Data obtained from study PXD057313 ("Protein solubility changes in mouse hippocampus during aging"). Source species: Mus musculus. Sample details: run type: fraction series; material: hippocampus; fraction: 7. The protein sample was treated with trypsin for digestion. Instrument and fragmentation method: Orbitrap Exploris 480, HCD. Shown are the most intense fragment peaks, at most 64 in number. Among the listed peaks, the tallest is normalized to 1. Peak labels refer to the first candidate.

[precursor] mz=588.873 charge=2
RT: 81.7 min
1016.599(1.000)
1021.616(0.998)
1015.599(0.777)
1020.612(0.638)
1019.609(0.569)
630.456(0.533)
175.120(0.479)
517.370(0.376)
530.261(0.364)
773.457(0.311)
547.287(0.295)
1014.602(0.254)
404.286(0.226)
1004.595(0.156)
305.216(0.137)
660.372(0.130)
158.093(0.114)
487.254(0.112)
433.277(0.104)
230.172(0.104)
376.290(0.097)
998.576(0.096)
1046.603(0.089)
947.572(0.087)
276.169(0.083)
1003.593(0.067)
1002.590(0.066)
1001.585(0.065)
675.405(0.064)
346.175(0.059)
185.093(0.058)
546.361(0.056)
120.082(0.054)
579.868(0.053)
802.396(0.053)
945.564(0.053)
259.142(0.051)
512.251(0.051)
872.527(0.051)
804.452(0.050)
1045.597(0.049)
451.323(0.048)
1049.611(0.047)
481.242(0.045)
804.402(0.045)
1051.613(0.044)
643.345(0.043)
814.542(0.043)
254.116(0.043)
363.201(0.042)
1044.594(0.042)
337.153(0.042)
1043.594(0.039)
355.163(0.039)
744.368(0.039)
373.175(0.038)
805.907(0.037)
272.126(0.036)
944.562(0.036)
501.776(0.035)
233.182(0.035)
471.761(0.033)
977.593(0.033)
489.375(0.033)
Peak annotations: {"y1-NH3": 158.093, "y1": 175.120, "PSS-H2O internal": 254.116, "y2-NH3": 259.142, "PSS internal": 272.126, "y2": 276.169, "whole tag": 305.216, "y3-NH3": 346.175, "y3": 363.201, "PSST internal": 373.175, "a1": 376.290, "b1": 404.286, "a2": 489.375, "b2": 517.370, "y5-NH3": 530.261, "y5": 547.287, "parent-H2O²⁺": 579.868, "b3": 630.456, "y6-NH3": 643.345, "y6": 660.372, "y7": 773.457, "b5": 814.542}
Best hit: [TMTpro]-VLLPSSTR
Match probability: 98%
Elemental formula: C46[13C]7H94N12[15N]2O15
Backbone bonds with an ion: 6 of 7
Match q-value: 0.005
Protein: Protein capicua homolog (Cic, Q924A2)
Protein positions: 1901-1908
Taxon: Mus musculus
Residues whose order the peaks leave open: P4-S5